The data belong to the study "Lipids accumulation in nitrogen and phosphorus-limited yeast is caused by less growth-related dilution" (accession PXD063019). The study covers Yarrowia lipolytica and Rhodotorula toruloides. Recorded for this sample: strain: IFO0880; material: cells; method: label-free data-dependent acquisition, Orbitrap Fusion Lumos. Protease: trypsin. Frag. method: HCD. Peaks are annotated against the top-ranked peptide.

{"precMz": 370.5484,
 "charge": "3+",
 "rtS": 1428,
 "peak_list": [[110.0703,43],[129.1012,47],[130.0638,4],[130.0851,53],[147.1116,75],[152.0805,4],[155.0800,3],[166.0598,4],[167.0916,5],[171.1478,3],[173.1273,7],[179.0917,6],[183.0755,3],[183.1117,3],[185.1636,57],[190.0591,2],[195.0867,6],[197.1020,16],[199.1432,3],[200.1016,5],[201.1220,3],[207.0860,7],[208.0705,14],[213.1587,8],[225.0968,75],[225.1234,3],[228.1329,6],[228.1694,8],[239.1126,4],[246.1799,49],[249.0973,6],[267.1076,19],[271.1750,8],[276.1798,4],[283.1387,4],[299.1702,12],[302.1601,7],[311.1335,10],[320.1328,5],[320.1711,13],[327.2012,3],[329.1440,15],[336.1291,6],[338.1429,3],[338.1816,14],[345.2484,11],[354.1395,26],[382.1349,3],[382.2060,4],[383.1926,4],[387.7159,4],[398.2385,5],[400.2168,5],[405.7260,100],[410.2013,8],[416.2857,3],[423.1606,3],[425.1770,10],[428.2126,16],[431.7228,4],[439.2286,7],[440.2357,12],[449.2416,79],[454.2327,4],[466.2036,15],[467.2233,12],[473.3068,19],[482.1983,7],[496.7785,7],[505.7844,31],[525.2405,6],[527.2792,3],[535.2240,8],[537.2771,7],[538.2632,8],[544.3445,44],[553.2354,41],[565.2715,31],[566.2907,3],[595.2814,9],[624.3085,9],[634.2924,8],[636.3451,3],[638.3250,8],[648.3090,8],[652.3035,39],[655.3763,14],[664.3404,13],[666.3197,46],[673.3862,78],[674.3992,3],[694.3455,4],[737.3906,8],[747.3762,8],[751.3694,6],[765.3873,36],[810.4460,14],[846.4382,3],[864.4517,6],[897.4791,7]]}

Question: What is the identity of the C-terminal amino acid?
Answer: Lysine (K).

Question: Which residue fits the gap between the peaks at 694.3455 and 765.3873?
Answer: A gap of 71.0418 fits alanine (A), residue mass 71.0371.

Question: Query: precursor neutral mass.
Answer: First m/z − 1.00728, then × 3: 1108.623 Da.

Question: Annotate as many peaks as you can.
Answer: 147.1116 y1 +K | 246.1799 y2 +V | 345.2484 y3 +V | 173.1273 y3(2+) | 416.2857 y4 +A | 473.3068 y5 +G | 544.3445 y6 +A | 673.3862 y7 +E | 810.4460 y8 +H | 405.7260 y8(2+) | 897.4791 y9 +S | 449.2416 y9(2+) | 505.7844 y10(2+) +L | 213.1587 b2 +VL | 566.2907 b5 +SHE | 694.3455 b7 +AG | 765.3873 b8 +A | 383.1926 b8(2+) | 864.4517 b9 +V | 129.1012 y1-H2O | 130.0851 y1-NH3 | 228.1694 y2-H2O | 655.3763 y7-H2O | 440.2357 y9-H2O(2+) | 496.7785 y10-H2O(2+) | 747.3762 b8-H2O | 846.4382 b9-H2O | 185.1636 a2 | 737.3906 a8 | 171.1478 VV-CO internal | 183.1117 LS-H2O internal | 197.1020 SH-CO internal | 199.1432 VV internal | 200.1016 AGA internal | 201.1220 LS internal | 207.0860 SH-H2O internal | 225.0968 SH internal | 228.1329 GAV internal | 239.1126 HE-CO internal | 249.0973 HE-H2O internal | 267.1076 HE internal | 299.1702 AGAV internal | 320.1328 HEA-H2O internal | 320.1711 LSH-H2O internal | 327.2012 GAVV internal | 329.1440 EAGA internal | 336.1291 SHE-H2O internal | 338.1429 HEA internal | 338.1816 LSH internal | 354.1395 SHE internal | 425.1770 SHEA internal | 467.2233 LSHE internal | 110.0703 Imm-H

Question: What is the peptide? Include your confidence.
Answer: VLSHEAGAVVK
Probability: 99%
Close rivals: none